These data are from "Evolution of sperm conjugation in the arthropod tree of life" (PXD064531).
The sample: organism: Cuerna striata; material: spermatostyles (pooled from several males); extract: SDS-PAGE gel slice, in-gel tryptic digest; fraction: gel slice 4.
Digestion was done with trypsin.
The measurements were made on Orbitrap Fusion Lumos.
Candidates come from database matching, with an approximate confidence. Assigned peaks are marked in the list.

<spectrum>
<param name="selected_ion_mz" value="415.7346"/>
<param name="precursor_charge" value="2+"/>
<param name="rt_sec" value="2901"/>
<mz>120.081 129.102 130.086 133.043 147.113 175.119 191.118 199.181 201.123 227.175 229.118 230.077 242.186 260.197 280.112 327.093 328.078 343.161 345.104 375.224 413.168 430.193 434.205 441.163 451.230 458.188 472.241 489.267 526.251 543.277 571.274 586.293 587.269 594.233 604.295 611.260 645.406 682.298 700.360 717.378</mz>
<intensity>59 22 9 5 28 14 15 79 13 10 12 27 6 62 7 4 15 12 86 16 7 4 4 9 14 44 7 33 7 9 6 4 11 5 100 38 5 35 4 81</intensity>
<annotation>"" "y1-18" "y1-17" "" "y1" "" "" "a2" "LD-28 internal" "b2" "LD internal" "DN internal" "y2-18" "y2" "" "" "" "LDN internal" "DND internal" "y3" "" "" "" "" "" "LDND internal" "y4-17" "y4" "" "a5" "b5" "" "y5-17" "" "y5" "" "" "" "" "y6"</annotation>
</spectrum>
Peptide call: LLDNDLK
Certainty: 0.99
Mods: none
Formula: C36H63N9O13
Error: +0.1 ppm
Backbone bonds with an ion: 6 of 6
Protein: Uncharacterized protein (g.16850, A0A1B6FCE2)
Stretches of unproven order: none